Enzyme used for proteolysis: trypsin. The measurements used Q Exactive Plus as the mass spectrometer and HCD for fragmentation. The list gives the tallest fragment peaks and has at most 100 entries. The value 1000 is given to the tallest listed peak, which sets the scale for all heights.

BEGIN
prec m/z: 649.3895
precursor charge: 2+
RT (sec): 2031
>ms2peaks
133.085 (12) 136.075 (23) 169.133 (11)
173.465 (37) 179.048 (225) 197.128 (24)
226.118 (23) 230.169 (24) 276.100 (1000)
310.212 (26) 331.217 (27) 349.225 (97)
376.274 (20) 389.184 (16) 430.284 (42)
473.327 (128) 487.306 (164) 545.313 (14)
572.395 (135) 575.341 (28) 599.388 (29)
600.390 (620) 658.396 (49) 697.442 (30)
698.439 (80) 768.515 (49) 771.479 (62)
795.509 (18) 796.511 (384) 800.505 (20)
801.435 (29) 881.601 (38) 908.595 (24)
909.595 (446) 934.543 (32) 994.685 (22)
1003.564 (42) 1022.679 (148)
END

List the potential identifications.
[TMT6plex]-TVGIPVLIPC[Carbamidomethyl]
Certainty: very high
Also possible: none

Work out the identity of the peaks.
169.133 internal PV-CO | 179.048 y1 | 197.128 internal PV | 230.169 intact tag | 276.100 y2 | 310.212 internal IPV | 331.217 b1 | 389.184 y3 | 430.284 b2 | 487.306 b3 | 572.395 a4 | 600.390 b4 | 697.442 b5 | 768.515 a6 | 796.511 b6 | 881.601 a7 | 909.595 b7 | 994.685 a8 | 1022.679 b8